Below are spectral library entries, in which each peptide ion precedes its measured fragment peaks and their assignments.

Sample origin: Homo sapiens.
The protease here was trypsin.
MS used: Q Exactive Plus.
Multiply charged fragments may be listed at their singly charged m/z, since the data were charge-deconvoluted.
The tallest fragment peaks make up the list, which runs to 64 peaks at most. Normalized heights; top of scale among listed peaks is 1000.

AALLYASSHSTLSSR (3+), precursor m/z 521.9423
<peaks>
    115.087 49 a2
    129.103 69
    130.086 28
    136.076 53 Y immonium
    143.082 44 b2
    143.118 586
    147.077 16
    147.113 65
    171.113 145
    175.072 18
    175.119 25 y1
    187.144 25
    199.180 44
    201.123 23
    211.144 24
    233.129 33
    249.160 17
    256.165 107 b3
    258.144 16
    272.088 16
    290.098 81
    292.130 18
    355.162 22
    389.181 31
    506.298 16
    510.267 28
    532.308 16 b5
    549.329 25
    552.246 48
    576.278 16
    629.362 176
    649.300 18
    650.347 57 y6
    654.339 107
    677.423 20
    688.852 39
    720.336 79
    730.411 44
    787.410 40 y7
    817.407 22
    828.389 20
    833.420 30
    843.493 18
    863.485 137
    874.451 52 y8
    961.472 97 y9
    971.518 107
    992.525 99
    1011.583 16
    1014.493 16 y10-H2O
    1032.506 160 y10
    1043.549 158
    1105.616 116
    1177.564 45 y11-H2O
    1195.571 398 y11
    1220.637 122
    1272.672 34
    1289.662 37
    1308.660 280 y12
    1376.690 24
    1394.701 1000
    1404.679 32
    1421.737 70 y13
    1546.796 176
</peaks>
Posterior probability: 0.99

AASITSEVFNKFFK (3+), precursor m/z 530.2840
<peaks>
    102.055 140 E immonium
    115.087 520 a2
    120.081 136 F immonium
    129.102 93 y1-H2O
    130.087 55 y1-NH3
    143.082 389 b2
    147.113 99 y1
    155.118 22
    158.817 20
    161.092 27 internal-TS-CO
    171.076 37 internal-TS-H2O
    173.129 396 internal-SI-CO
    175.119 45
    189.087 50 internal-TS
    201.123 180 internal-SI
    212.103 39 b3-H2O
    215.139 32 internal-IT
    217.082 30 internal-SE
    230.113 71 b3
    254.149 24
    256.177 48
    294.181 80 y2
    297.193 38
    300.119 47 internal-TSE-H2O
    302.172 44 internal-SIT
    318.129 49 internal-TSE
    385.220 66
    441.248 47 y3
    465.265 27 y7++
    500.240 40
    514.263 140
    526.669 88
    526.867 62
    527.067 100
    527.266 55
    614.823 35 y10-H2O++
    643.306 137
    663.335 21
    683.385 59 y5
    684.377 24
    706.017 29
    714.880 26 y12-H2O++
    830.454 250 y6
    929.523 182 y7
    1040.553 25 y8-H2O
    1043.584 101
    1058.568 99 y8
    1145.597 390 y9
    1168.629 19
    1229.630 49 y10-NH3
    1246.646 1000 y10
    1341.700 23
    1359.735 147 y11
    1428.751 235 y12-H2O
    1446.762 646 y12
    1456.740 52
    1517.799 118 y13
    1527.789 69
    1604.741 55
    1762.890 193
    1874.917 74
    1891.937 409
    2005.019 295
    2134.064 75
</peaks>
Posterior probability: 0.99

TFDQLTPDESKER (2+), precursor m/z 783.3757
<peaks>
    116.948 43
    158.618 55
    158.629 57
    163.579 39
    180.287 47
    183.039 44
    216.478 70
    221.128 253 a2
    239.886 40
    243.666 44
    244.093 141 internal-DQ
    249.123 119 b2
    303.607 41
    313.431 46
    331.553 54
    386.591 78
    409.427 100
    417.292 49
    458.226 46 internal-DQLT
    492.206 65 b4
    503.256 98
    534.757 58
    601.805 57 y10++
    634.547 122
    648.329 90 y5
    659.821 53
    741.506 51
    774.368 122 p-H2O++
    774.853 120 p-NH3++
    860.406 1000 y7
    961.458 588 y8
    1074.295 53
    1074.536 229 y9
    1318.610 84
</peaks>
Posterior probability: 0.99

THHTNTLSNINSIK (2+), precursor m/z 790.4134
<peaks>
    110.071 64 H immonium
    129.102 10 y1-H2O
    147.113 27 y1
    158.794 40
    167.092 14
    195.088 51
    239.114 219 b2
    308.136 18
    336.132 21
    358.161 15 b3-H2O
    376.173 96 b3
    409.845 11
    447.231 30
    451.159 16
    458.244 10
    461.276 32 y4
    535.293 13
    635.208 16
    644.377 43
    647.285 22
    647.767 16
    651.816 47 b12-H2O++
    676.824 13
    692.334 79
    692.855 15
    693.735 17
    732.369 21
    733.383 14
    742.361 51
    772.905 19
    775.433 41 y7
    888.511 16 y8
    925.135 13
    976.438 75
    1043.511 45
    1059.380 15
    1103.604 62 y10
    1119.564 19 b10
    1204.650 150 y11
    1311.558 840
    1320.638 58 b12
    1323.698 240 y12-H2O
    1333.541 125
    1341.713 526 y12
    1341.724 76
    1342.699 66
    1365.482 135
    1481.747 354
    1526.779 54
    1561.807 292
    1580.811 1000
</peaks>
Posterior probability: 0.99